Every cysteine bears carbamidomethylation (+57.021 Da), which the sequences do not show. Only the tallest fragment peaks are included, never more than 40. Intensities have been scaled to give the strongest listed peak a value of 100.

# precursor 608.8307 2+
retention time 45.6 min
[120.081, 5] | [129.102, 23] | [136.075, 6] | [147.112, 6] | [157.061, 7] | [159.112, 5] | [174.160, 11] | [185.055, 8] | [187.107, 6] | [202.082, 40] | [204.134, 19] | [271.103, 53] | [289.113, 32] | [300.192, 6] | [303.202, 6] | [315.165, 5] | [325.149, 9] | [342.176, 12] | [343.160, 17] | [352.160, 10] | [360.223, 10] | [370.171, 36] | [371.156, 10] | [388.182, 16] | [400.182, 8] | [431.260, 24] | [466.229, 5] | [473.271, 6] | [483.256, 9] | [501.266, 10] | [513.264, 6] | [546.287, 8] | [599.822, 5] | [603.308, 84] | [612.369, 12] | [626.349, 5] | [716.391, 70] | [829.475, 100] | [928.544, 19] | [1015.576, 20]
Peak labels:
147.112,y1 +K
204.134,y2 +G
303.202,y3 +V
360.223,y4 +G
431.260,y5 +A
546.287,y6 +D
603.308,y7 +G
716.391,y8 +I
829.475,y9 +L
928.544,y10 +V
1015.576,y11 +S
202.082,b2 +SN
289.113,b3 +S
388.182,b4 +V
501.266,b5 +L
129.102,y1-H2O
187.107,y2-NH3
185.055,b2-NH3
271.103,b3-H2O
370.171,b4-H2O
371.156,b4-NH3
483.256,b5-H2O
473.271,a5
599.822,precursor-H2O^2
300.192,int(SVL)
343.160,int(DAGV)
Best match: SNSVLIGDAGVGK - 0.99
Modifications: none | Precursor error: +0.8 ppm | Bond coverage: 11 of 12 | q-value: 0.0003 | Source protein: Chaperone ATPase (HSP104, A0A1D8PTP9) | Protein's organism: Candida albicans

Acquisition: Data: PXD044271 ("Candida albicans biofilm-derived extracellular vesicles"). The biological source of the sample is Candida albicans. Conditions of this sample: strain: SC5314; material: biofilm-derived extracellular vesicles; medium: RPMI 1640 with HEPES; time: 48 h biofilm growth. The enzyme used for digestion was trypsin. For these measurements the instrument was Q Exactive HF.